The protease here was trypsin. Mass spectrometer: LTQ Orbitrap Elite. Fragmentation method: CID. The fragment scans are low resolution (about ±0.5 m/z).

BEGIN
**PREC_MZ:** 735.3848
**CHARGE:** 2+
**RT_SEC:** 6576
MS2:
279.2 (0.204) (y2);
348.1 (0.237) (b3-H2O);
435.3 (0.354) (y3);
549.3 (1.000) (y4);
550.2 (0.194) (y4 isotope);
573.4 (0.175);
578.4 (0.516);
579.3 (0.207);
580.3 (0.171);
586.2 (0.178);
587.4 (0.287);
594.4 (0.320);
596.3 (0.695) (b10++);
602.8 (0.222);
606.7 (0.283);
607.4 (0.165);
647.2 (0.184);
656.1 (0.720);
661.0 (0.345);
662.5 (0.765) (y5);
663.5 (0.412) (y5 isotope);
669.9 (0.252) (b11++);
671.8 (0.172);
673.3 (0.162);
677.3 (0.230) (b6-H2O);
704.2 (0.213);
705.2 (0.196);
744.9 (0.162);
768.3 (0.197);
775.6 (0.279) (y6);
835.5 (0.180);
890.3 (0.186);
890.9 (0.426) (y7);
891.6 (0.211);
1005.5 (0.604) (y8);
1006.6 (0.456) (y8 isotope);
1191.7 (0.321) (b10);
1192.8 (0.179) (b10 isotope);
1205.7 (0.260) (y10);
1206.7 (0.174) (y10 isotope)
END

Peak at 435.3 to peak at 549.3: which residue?
It works out to 114.0, which fits asparagine (N) (residue mass 114.0).

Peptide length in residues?
Peptide length = 12 residues.

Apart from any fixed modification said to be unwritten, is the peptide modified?
No.

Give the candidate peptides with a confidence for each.
YTTVDDLLNRFL, firm

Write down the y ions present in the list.
y2, y3, y4, y5, y6, y7, y8 and y10.